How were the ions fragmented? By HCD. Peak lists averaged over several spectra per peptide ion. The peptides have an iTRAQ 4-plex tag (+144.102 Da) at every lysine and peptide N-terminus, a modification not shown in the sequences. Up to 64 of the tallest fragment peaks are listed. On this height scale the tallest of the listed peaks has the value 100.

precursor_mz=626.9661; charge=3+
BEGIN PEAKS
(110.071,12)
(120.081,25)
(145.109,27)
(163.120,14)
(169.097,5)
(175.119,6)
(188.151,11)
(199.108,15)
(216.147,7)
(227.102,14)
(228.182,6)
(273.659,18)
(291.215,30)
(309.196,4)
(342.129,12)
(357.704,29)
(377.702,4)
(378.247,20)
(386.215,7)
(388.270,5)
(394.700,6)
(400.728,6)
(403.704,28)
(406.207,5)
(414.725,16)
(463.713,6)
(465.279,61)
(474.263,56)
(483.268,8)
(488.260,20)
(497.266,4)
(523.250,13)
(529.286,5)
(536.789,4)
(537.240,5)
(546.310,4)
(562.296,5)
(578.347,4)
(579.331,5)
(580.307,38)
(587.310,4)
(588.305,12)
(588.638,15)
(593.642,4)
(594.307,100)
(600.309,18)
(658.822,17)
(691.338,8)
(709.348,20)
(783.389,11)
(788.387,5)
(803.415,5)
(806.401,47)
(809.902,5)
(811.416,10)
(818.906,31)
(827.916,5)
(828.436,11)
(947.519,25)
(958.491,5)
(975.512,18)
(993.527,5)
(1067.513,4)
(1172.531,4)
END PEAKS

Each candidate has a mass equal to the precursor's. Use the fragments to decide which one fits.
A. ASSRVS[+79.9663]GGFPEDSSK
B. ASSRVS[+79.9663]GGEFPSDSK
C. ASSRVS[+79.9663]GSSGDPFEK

The answer is A.

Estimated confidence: 99%
Peak annotations: imm. F = 120.081 | whole tag = 145.109 | a1 = 188.151 | int(PE-CO) = 199.108 | b1 = 216.147 | int(PE) = 227.102 | b4++ = 273.659 | y1 = 291.215 | int(PED) = 342.129 | b6-H3PO4++ = 357.704 | y2 = 378.247 | b7-H3PO4++ = 386.215 | y6-H2O++ = 394.700 | y6++ = 403.704 | b8-H3PO4++ = 414.725 | b8++ = 463.713 | y3 = 465.279 | b9-H3PO4++ = 488.260 | b4-NH3 = 529.286 | b10-H3PO4++ = 536.789 | b4 = 546.310 | y4-H2O = 562.296 | y4 = 580.307 | precursor-H3PO4+++ = 594.307 | b12-H3PO4++ = 658.822 | y5-H2O = 691.338 | y5 = 709.348 | y14-H3PO4++ = 783.389 | y6-H2O = 788.387 | y6 = 806.401 | b9-H3PO4 = 975.512 | y9 = 1067.513